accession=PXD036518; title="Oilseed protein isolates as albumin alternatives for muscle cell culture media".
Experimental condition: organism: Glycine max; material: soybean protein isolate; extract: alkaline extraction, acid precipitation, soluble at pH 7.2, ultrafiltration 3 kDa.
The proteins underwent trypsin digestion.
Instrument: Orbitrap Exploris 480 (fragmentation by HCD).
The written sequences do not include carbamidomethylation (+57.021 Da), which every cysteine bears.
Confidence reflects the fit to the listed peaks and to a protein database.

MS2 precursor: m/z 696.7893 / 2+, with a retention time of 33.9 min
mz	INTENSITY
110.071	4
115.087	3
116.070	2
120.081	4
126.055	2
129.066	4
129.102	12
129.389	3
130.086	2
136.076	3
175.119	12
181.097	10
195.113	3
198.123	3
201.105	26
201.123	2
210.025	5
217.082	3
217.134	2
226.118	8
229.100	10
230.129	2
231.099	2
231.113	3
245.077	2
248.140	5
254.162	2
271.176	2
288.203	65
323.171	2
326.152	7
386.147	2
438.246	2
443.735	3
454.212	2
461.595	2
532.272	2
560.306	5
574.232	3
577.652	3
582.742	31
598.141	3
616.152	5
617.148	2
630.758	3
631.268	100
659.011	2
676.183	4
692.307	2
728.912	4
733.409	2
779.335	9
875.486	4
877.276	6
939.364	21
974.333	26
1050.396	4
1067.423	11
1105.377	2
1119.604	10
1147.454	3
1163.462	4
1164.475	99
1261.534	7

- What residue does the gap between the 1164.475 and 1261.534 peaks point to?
  The gap amounts to 97.059; the matching residue is proline (P) at residue mass 97.053.

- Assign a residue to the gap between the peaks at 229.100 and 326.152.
  The interval measures 97.052 and matches proline (P), residue mass 97.053.

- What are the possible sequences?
  MPPQCSCEDIR [firm, 99%]

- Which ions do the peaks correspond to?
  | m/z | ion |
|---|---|
| 175.12 | y1 |
| 195.11 | internal PP |
| 198.12 | internal PQ-CO |
| 201.11 | a2 |
| 217.08 | internal ED-CO |
| 226.12 | internal PQ |
| 229.10 | b2 |
| 245.08 | internal ED |
| 271.18 | y2-NH3 |
| 288.20 | y2 |
| 323.17 | internal PPQ |
| 326.15 | b3 |
| 386.15 | internal PQC |
| 454.21 | b4 |
| 532.27 | y4 |
| 574.23 | y9-NH3^2 |
| 582.74 | y9^2 |
| 631.27 | y10^2 |
| 692.31 | y5 |
| 779.34 | y6 |
| 939.36 | y7 |
| 1050.40 | y8-NH3 |
| 1067.42 | y8 |
| 1105.38 | b9 |
| 1147.45 | y9-NH3 |
| 1164.48 | y9 |
| 1261.53 | y10 |

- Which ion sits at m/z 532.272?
  That peak, m/z 532.272, is y4: the last 4 residues (EDIR), charge 1+.